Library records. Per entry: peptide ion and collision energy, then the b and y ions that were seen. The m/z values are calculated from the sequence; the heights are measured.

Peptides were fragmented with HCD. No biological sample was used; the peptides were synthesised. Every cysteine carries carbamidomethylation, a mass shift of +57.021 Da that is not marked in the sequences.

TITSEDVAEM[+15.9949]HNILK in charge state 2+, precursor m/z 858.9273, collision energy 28
Mz 147.113 Int 180 = y1
Mz 215.139 Int 575 = b2
Mz 260.197 Int 236 = y2
Mz 316.187 Int 236 = b3
Mz 373.281 Int 82 = y3
Mz 403.219 Int 16 = b4
Mz 486.253 Int 22 = y8++
Mz 487.324 Int 144 = y4
Mz 535.787 Int 41 = y9++
Mz 624.383 Int 150 = y5
Mz 647.288 Int 158 = b6
Mz 657.822 Int 64 = y11++
Mz 672.790 Int 19 = b12++
Mz 701.338 Int 276 = y12++
Mz 729.332 Int 69 = b13++
Mz 746.357 Int 58 = b7
Mz 751.861 Int 999 = y13++
Mz 771.418 Int 159 = y6
Mz 808.403 Int 69 = y14++
Mz 900.461 Int 253 = y7
Mz 971.498 Int 672 = y8
Mz 1070.566 Int 255 = y9
Mz 1185.593 Int 356 = y10
Mz 1230.531 Int 41 = b11
Mz 1314.636 Int 163 = y11
Mz 1344.574 Int 55 = b12
Mz 1401.668 Int 272 = y12
Mz 1457.658 Int 92 = b13
Mz 1502.716 Int 363 = y13
Mz 1570.742 Int 71 = b14

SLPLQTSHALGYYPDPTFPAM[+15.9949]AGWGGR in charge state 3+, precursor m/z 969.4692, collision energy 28
Mz 175.119 Int 37 = y1
Mz 201.123 Int 61 = b2
Mz 232.140 Int 18 = y2
Mz 289.162 Int 94 = y3
Mz 298.176 Int 26 = b3
Mz 411.190 Int 103 = y8++
Mz 459.716 Int 304 = y9++
Mz 475.241 Int 26 = y4
Mz 532.263 Int 82 = y5
Mz 533.250 Int 201 = y10++
Mz 553.304 Int 36 = b11++
Mz 603.300 Int 92 = y6
Mz 632.301 Int 597 = y12++
Mz 634.835 Int 43 = b12++
Mz 689.814 Int 16 = y13++
Mz 716.367 Int 19 = b13++
Mz 738.340 Int 497 = y14++
Mz 750.335 Int 54 = y7
Mz 819.872 Int 186 = y15++
Mz 821.372 Int 77 = y8
Mz 864.457 Int 37 = b8
Mz 901.404 Int 13 = y16++
Mz 918.425 Int 999 = y9
Mz 935.495 Int 85 = b9
Mz 1048.579 Int 143 = b10
Mz 1065.493 Int 136 = y10
Mz 1105.600 Int 139 = b11
Mz 1166.541 Int 51 = y11
Mz 1263.594 Int 293 = y12
Mz 1268.663 Int 357 = b12
Mz 1353.642 Int 26 = y25++
Mz 1378.621 Int 51 = y13
Mz 1431.727 Int 377 = b13
Mz 1475.674 Int 220 = y14
Mz 1643.806 Int 91 = b15

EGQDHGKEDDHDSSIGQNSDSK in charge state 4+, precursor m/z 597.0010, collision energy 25
Mz 234.145 Int 263 = y2
Mz 275.627 Int 56 = y5++
Mz 339.656 Int 75 = y6++
Mz 349.172 Int 69 = y3
Mz 368.167 Int 302 = y7++
Mz 424.709 Int 93 = y8++
Mz 436.204 Int 166 = y4
Mz 513.198 Int 150 = b14+++
Mz 550.247 Int 623 = y5
Mz 569.900 Int 235 = b16+++
Mz 612.586 Int 60 = b17+++
Mz 678.305 Int 237 = y6
Mz 733.644 Int 80 = y20+++
Mz 735.327 Int 999 = y7
Mz 752.651 Int 135 = y21+++
Mz 769.293 Int 451 = b14++
Mz 817.332 Int 302 = y15++
Mz 825.835 Int 144 = b15++
Mz 848.411 Int 89 = y8
Mz 854.346 Int 175 = b16++
Mz 935.443 Int 107 = y9

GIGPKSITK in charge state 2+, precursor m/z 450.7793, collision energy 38
Mz 147.113 Int 894 = y1
Mz 171.113 Int 544 = b2
Mz 228.134 Int 118 = b3
Mz 248.160 Int 639 = y2
Mz 288.689 Int 17 = y5++
Mz 325.187 Int 44 = b4
Mz 327.203 Int 21 = b7++
Mz 337.216 Int 292 = y6++
Mz 361.245 Int 120 = y3
Mz 365.727 Int 694 = y7++
Mz 422.269 Int 74 = y8++
Mz 448.277 Int 619 = y4
Mz 453.282 Int 96 = b5
Mz 540.314 Int 373 = b6
Mz 576.372 Int 331 = y5
Mz 653.398 Int 259 = b7
Mz 673.424 Int 304 = y6
Mz 730.446 Int 999 = y7
Mz 754.446 Int 61 = b8

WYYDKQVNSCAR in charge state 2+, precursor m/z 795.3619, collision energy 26
Mz 175.119 Int 36 = y1
Mz 246.156 Int 26 = y2
Mz 350.150 Int 388 = b2
Mz 406.187 Int 36 = y3
Mz 481.745 Int 117 = y8++
Mz 493.219 Int 132 = y4
Mz 513.213 Int 92 = b3
Mz 539.259 Int 100 = y9++
Mz 607.262 Int 328 = y5
Mz 620.791 Int 999 = y10++
Mz 628.240 Int 178 = b4
Mz 702.322 Int 453 = y11++
Mz 706.330 Int 451 = y6
Mz 756.335 Int 128 = b5
Mz 834.389 Int 666 = y7
Mz 884.394 Int 171 = b6
Mz 962.484 Int 391 = y8
Mz 983.462 Int 129 = b7
Mz 1077.511 Int 348 = y9
Mz 1240.574 Int 470 = y10
Mz 1403.637 Int 34 = y11

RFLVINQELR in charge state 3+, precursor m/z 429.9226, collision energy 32
Mz 175.119 Int 205 = y1
Mz 273.156 Int 4 = y4++
Mz 288.203 Int 270 = y2
Mz 304.177 Int 97 = b2
Mz 330.177 Int 4 = y5++
Mz 372.232 Int 11 = b6++
Mz 417.261 Int 577 = b3
Mz 436.261 Int 4 = b7++
Mz 516.329 Int 999 = b4
Mz 545.304 Int 210 = y4
Mz 629.413 Int 159 = b5
Mz 659.347 Int 421 = y5
Mz 743.456 Int 46 = b6
Mz 772.431 Int 63 = y6
Mz 871.500 Int 8 = y7
Mz 871.515 Int 8 = b7
Mz 1000.557 Int 2 = b8

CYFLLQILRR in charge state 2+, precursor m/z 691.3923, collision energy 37
Mz 175.119 Int 999 = y1
Mz 324.101 Int 938 = b2
Mz 471.170 Int 786 = b3
Mz 529.845 Int 116 = y8++
Mz 798.531 Int 100 = y6

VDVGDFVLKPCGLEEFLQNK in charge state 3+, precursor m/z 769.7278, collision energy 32
Mz 147.113 Int 69 = y1
Mz 215.103 Int 999 = b2
Mz 261.156 Int 296 = y2
Mz 314.171 Int 146 = b3
Mz 325.187 Int 18 = y5++
Mz 371.193 Int 138 = b4
Mz 389.214 Int 181 = y3
Mz 486.219 Int 93 = b5
Mz 487.271 Int 16 = b9++
Mz 502.298 Int 153 = y4
Mz 619.298 Int 25 = y10++
Mz 633.288 Int 159 = b6
Mz 649.367 Int 167 = y5
Mz 667.824 Int 403 = y11++
Mz 731.872 Int 373 = y12++
Mz 778.409 Int 132 = y6
Mz 788.414 Int 196 = y13++
Mz 829.908 Int 15 = b15++
Mz 837.948 Int 167 = y14++
Mz 845.440 Int 16 = b8
Mz 907.452 Int 119 = y7
Mz 911.482 Int 248 = y15++
Mz 968.995 Int 119 = y16++
Mz 997.506 Int 496 = y17++
Mz 1020.536 Int 25 = y8
Mz 1047.040 Int 180 = y18++
Mz 1077.557 Int 105 = y9
Mz 1104.554 Int 125 = y19++
Mz 1237.588 Int 52 = y10
Mz 1334.641 Int 979 = y11
Mz 1462.736 Int 104 = y12
Mz 1575.820 Int 48 = y13